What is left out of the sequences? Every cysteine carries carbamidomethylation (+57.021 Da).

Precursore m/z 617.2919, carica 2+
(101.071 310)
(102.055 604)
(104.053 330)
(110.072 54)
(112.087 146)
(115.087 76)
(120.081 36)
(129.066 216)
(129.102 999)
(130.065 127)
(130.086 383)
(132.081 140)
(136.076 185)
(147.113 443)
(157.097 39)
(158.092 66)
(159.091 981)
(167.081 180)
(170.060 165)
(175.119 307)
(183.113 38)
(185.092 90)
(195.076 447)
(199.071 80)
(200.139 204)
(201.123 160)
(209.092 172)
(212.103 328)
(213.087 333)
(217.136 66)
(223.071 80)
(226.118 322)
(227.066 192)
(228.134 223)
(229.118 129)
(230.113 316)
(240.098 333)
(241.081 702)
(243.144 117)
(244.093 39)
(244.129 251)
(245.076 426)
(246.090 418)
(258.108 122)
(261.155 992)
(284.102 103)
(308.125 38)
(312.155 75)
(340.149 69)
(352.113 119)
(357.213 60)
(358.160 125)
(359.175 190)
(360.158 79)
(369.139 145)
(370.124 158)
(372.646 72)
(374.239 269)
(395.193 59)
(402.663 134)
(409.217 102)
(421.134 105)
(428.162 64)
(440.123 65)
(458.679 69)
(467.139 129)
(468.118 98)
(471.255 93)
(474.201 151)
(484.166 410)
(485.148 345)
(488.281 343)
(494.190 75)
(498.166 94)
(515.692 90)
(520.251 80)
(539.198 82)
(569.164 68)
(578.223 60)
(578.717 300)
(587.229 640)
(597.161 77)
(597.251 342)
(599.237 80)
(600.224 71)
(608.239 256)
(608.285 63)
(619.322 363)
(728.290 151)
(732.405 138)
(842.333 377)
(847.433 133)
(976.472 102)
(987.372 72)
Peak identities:
147.113  y1 +K
261.155  y2 +N
374.239  y3 +I
488.281  y4 +N
619.322  y5 +M
732.405  y6 +L
847.433  y7 +D
976.472  y8 +E
258.108  b2 +QE
129.102  y1-H2O
130.086  y1-NH3
243.144  y2-H2O
244.129  y2-NH3
357.213  y3-NH3
471.255  y4-NH3
240.098  b2-H2O
241.081  b2-NH3
369.139  b3-H2O
370.124  b3-NH3
484.166  b4-H2O
485.148  b4-NH3
597.251  b5-H2O
728.290  b6-H2O
842.333  b7-H2O
101.071  a1
230.113  a2
608.285  parent-H2O²⁺
340.149  int(EDL-H2O)
358.160  int(EDL)
359.175  int(LMN)
360.158  int(DLM)
474.201  int(DLMN)
102.055  immonium E
104.053  immonium M
Rank 1: QEEDLMNINK (confidence 99%)
PTMs: none | Theoretical neutral mass: 1232.5707 Da | Share of listed intensity explained: 51% | Protein: Serpin family F member 2 (Serpinf2, A0A8I6AQI7) | Neutral mass: 1232.569 Da

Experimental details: Material from Rattus norvegicus was analysed. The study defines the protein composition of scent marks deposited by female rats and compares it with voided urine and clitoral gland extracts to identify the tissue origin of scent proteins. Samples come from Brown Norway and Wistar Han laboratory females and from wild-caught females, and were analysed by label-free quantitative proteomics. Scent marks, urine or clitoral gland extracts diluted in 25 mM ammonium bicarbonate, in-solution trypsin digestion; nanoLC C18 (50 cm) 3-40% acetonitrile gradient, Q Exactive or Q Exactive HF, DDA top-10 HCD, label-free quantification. Experimental condition: method: nanoLC-MS/MS, data-dependent acquisition, label-free. Proteolysis: trypsin.